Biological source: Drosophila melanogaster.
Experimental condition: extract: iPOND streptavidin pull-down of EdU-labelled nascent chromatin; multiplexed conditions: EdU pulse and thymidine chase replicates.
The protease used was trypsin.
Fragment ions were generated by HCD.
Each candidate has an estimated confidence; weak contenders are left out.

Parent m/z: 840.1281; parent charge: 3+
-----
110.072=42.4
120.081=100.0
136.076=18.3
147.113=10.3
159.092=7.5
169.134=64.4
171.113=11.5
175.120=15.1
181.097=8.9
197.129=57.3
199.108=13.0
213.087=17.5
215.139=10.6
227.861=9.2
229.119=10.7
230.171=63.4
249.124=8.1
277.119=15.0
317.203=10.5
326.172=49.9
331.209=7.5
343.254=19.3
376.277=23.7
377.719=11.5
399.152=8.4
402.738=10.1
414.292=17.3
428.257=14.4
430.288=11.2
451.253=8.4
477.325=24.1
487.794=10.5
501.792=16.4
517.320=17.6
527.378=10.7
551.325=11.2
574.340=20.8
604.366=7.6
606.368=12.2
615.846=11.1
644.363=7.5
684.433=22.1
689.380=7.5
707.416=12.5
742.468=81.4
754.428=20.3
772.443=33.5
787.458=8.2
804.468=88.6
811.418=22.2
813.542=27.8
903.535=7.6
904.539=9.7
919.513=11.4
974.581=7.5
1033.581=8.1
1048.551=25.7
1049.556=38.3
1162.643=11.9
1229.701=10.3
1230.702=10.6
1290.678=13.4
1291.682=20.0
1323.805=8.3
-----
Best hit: (tmt)-SISGPTFELEPVEVPTETK(tmt), probability 99%
PTMs: a TMT 6/10/11-plex tag on the N-terminus and a TMT 6/10/11-plex tag on K19; Calculated mass: 2517.3620 Da; Explained intensity: 43%; Backbone bonds with an ion: 14 of 18; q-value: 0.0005; Residues the ladder does not order: P5-T6, L9-E10, P11-E13
Ions assigned:
376.277  y1
477.325  y2
606.368  y3
707.416  y4
804.468  y5
402.738  y5++
903.535  y6
317.203  b1
430.288  b2
517.320  b3
574.340  b4
772.443  b6
919.513  b7
1048.551  b8
1290.678  b10
754.428  b6-H2O
326.172  int. EPV
120.081  imm F
230.171  cleaved tag
1291.682  b10 isotope